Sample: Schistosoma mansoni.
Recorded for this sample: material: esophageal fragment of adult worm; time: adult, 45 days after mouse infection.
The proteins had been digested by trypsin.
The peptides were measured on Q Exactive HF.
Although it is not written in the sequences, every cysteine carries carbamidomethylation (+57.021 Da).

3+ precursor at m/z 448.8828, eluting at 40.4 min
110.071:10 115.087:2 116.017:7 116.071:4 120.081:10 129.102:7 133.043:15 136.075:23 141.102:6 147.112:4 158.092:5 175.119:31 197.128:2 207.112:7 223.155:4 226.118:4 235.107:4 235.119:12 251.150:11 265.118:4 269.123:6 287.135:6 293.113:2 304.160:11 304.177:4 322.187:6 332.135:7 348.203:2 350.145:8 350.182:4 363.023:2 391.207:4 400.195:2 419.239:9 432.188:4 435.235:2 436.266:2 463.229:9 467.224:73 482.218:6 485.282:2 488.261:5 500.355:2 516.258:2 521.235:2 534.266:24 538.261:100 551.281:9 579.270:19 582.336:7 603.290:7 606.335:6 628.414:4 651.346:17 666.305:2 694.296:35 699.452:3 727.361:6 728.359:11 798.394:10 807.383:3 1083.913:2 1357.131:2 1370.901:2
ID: DPHLACIAYER (high)
Modifications: only the fixed ones
Calculated mass: 1343.6292 Da
Error: -2.0 ppm
Protein: Clathrin heavy chain (A0A3Q0KQD5)
Taxon: Schistosoma mansoni
Fragment assignments:
110.071 → imm(H)
133.043 → imm(C(cam))
136.075 → imm(Y)
158.092 → y1-NH3
175.119 → y1
207.112 → int(AY-CO)
223.155 → int(HL-CO)
235.107 → int(AY)
235.119 → int(PH)
251.150 → int(HL)
265.118 → int(YE-CO)
287.135 → y2-NH3
293.113 → int(YE)
304.160 → y2
322.187 → int(HLA)
332.135 → b3-H2O
348.203 → int(PHL)
350.145 → b3
419.239 → int(PHLA)
435.235 → a4
463.229 → b4
467.224 → y3
482.218 → int(HLAC)
516.258 → b5-H2O
534.266 → b5
538.261 → y4
579.270 → int(PHLAC)
651.346 → y5
666.305 → a6
694.296 → b6
807.383 → b7